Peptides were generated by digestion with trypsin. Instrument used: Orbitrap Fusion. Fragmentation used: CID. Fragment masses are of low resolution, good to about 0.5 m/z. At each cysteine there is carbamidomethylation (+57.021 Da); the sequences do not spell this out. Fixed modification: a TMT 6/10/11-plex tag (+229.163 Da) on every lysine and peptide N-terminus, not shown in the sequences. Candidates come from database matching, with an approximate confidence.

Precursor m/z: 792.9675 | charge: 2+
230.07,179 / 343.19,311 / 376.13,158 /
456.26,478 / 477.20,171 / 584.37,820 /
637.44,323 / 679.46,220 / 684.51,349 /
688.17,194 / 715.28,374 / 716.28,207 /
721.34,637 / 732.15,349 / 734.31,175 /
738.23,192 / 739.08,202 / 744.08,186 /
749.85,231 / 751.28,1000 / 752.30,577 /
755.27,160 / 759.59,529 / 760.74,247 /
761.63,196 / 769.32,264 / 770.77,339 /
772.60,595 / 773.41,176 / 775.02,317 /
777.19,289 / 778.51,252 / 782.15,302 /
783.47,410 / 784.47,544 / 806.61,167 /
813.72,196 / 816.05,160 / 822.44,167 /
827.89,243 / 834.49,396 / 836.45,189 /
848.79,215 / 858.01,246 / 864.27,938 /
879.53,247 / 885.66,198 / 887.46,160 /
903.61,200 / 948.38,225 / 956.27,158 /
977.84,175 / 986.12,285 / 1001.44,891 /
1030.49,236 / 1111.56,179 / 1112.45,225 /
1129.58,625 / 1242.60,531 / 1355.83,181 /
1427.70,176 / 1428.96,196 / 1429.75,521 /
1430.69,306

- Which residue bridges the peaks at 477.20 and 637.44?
  The separation is 160.24, consistent with cysteine (C) with carbamidomethylation at residue mass 160.03.

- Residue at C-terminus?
  Lysine (K).

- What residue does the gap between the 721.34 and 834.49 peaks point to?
  The difference is 113.15, which corresponds to leucine or isoleucine (L/I), residue mass 113.08.

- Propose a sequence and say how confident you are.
  LLQHLNCTK
How sure: secure

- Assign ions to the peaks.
  y2 = 477.20, y3 = 637.44, y4 = 751.28, y5 = 864.27, y6 = 1001.44, y7 = 1129.58, y8 = 1242.60, b1 = 343.19, b2 = 456.26, b3 = 584.37, b4 = 721.34, b5 = 834.49, b6 = 948.38, y4-NH3 = 734.31, y7-H2O = 1111.56, y1 or y4++ = 376.13, y4 isotope = 752.30

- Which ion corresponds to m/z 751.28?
  m/z 751.28 represents y4, namely the last 4 residues (NCTK), charge 1+.